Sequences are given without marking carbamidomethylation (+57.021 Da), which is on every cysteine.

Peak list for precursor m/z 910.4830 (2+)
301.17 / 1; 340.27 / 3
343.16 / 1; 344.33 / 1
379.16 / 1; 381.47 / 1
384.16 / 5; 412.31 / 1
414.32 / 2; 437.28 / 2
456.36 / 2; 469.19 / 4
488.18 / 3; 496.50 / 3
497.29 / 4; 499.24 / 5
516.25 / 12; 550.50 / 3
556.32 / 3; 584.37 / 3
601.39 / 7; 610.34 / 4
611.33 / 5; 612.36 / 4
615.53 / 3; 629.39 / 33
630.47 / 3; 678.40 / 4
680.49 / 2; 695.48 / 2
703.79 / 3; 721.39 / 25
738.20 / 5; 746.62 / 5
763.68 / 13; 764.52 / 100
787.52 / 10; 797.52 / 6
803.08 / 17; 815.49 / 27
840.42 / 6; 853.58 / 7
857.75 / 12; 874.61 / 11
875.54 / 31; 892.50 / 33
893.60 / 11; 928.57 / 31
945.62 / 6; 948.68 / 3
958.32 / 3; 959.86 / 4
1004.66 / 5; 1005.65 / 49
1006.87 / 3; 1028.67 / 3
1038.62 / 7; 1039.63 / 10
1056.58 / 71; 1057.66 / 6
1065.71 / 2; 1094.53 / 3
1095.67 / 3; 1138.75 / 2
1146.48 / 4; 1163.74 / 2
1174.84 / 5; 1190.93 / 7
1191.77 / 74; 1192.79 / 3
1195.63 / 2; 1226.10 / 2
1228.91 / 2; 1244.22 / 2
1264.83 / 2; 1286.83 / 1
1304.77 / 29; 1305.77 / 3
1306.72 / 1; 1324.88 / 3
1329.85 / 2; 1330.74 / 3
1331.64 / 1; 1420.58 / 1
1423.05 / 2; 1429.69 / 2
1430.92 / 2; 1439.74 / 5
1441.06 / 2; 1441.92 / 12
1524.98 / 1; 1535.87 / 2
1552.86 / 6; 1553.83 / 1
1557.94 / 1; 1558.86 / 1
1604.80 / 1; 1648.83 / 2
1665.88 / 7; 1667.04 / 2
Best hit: unknown
Measured neutral mass: 1818.951 Da

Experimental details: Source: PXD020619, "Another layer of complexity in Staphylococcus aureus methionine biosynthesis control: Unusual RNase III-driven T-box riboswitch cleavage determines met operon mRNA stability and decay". Species sampled: Staphylococcus aureus subsp. aureus str. Newman. Sample conditions: strain: Newman; material: cells; medium: chemically defined medium without methionine; treatment: methionine addition after methionine deprivation; dose: 10 mM methionine. The digesting enzyme was trypsin. Fragments were measured at unit resolution, so match them within 0.5 m/z.